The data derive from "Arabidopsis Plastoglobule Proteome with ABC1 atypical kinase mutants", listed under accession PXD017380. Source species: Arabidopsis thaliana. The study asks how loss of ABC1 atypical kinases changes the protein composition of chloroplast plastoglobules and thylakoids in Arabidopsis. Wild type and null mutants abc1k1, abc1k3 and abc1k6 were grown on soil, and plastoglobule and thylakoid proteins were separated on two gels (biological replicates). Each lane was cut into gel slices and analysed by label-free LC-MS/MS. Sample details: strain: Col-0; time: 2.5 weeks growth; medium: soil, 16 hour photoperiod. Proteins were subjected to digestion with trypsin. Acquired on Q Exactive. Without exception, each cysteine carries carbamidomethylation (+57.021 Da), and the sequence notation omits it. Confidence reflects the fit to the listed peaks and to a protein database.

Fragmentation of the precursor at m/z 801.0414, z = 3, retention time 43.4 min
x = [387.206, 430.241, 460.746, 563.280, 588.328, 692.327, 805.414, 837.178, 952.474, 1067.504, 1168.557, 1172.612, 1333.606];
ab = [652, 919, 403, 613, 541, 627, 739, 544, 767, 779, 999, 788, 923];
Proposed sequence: GLMSFPLDGNNSTDFIEDW(ox)VK (40%); else anything else (60%)
Measured neutral mass: 2400.102 Da
Peaks accounted for:
- y9, 1168.557
- y8, 1067.504
- y7, 952.474
- y6, 805.414
- y5, 692.327
- y4, 563.280